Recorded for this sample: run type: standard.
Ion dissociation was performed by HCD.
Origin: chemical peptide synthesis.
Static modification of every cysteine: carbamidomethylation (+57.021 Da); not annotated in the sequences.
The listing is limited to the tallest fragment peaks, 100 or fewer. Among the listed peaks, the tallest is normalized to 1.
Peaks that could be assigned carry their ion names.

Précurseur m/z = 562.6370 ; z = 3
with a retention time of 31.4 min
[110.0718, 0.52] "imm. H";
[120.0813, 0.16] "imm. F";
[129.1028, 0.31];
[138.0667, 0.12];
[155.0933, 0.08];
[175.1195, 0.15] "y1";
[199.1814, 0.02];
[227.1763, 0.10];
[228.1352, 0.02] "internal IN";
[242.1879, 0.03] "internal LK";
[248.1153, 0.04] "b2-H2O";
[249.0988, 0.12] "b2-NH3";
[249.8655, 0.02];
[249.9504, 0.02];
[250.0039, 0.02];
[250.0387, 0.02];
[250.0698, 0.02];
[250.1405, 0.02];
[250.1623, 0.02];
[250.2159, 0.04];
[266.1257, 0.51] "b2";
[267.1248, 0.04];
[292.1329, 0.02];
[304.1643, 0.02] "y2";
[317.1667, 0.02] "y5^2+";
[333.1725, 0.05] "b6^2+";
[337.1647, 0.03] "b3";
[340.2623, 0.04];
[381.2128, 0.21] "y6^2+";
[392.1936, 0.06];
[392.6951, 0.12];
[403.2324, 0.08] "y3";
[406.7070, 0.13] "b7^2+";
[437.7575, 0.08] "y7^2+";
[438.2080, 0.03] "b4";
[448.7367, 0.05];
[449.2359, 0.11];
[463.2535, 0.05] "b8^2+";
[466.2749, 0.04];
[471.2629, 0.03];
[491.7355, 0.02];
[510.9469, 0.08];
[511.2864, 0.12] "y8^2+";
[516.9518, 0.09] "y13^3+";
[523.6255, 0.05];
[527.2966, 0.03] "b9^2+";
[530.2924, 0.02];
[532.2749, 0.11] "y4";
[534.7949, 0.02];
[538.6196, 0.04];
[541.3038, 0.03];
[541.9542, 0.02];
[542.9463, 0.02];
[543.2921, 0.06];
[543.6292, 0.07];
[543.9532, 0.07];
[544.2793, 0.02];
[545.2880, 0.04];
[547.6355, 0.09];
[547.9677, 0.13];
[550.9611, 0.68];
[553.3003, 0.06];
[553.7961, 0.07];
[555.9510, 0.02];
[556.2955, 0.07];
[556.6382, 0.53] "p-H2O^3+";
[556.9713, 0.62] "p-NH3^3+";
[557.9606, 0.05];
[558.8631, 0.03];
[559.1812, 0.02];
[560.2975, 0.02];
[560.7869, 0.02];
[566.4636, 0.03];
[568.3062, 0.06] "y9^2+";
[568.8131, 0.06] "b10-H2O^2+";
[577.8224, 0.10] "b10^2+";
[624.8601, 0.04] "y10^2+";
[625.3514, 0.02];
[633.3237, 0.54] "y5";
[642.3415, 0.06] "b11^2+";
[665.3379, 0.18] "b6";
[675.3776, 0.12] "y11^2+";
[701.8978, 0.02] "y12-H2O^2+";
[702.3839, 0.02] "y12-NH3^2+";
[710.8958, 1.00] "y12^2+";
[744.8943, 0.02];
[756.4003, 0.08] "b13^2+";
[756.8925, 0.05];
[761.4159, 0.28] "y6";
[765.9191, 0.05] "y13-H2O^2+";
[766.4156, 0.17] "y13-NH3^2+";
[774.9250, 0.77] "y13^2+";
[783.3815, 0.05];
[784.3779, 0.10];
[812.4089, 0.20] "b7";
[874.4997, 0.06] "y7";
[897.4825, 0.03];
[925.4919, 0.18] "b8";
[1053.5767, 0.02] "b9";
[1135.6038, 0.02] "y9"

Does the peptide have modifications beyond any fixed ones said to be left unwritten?
The answer is no.

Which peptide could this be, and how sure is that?
HQATINFLKTEVER, confident, 99%